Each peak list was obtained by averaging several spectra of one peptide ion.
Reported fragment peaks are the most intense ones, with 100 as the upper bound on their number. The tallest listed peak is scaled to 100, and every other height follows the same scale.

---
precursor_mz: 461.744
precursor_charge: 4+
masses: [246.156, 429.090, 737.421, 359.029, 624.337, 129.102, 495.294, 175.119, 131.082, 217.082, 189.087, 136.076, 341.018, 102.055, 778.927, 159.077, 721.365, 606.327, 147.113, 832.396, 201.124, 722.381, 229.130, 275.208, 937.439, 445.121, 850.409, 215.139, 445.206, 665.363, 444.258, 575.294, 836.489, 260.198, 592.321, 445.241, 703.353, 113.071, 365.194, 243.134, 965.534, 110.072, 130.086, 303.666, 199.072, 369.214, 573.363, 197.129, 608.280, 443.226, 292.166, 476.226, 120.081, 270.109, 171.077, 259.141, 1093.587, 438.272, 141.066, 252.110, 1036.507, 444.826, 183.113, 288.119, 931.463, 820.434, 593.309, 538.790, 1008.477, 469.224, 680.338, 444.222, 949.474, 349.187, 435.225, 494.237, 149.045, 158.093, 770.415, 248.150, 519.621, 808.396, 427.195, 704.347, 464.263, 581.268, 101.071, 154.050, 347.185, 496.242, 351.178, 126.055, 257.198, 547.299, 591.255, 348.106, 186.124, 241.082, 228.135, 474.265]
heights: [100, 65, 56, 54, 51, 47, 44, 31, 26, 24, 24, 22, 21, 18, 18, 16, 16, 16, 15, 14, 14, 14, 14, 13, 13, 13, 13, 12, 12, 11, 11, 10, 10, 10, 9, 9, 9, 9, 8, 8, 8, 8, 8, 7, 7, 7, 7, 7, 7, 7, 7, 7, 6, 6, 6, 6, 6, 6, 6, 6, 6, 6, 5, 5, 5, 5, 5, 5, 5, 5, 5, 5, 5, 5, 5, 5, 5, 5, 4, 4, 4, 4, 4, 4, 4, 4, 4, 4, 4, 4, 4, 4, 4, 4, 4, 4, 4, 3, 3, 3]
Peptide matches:
1. ASELNHVQEVLEGYKK, near certain
Modifications: none | Chemical formula: C81H130N22O27 | Bonds covered: 13 of 15 | Order not shown by the fragments: A1-S2, H6-V7
Peak labels: [(101.071, "imm. Q"), (102.055, "imm. E"), (110.072, "imm. H"), (129.102, "y1-H2O"), (130.086, "y1-NH3"), (131.082, "a2"), (136.076, "imm. Y"), (141.066, "b2-H2O"), (147.113, "y1"), (159.077, "b2"), (248.150, "y4++"), (257.198, "y2-H2O"), (270.109, "b3-H2O"), (275.208, "y2"), (288.119, "b3"), (303.666, "y5-H2O++"), (349.187, "internal GYK"), (351.178, "internal NHV"), (365.194, "internal LNH"), (369.214, "y6++"), (438.272, "y3"), (464.263, "internal LNHV"), (474.265, "y8-H2O++"), (494.237, "internal ELNH"), (495.294, "y4"), (519.621, "y13+++"), (538.790, "y9-NH3++"), (547.299, "y9++"), (606.327, "y5-H2O"), (624.337, "y5"), (665.363, "y11++"), (722.381, "y12++"), (737.421, "y6"), (770.415, "y13-NH3++"), (778.927, "y13++"), (836.489, "y7"), (965.534, "y8"), (1008.477, "b9"), (1093.587, "y9")]

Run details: The sample was taken from Homo sapiens. Which fragmentation method? HCD.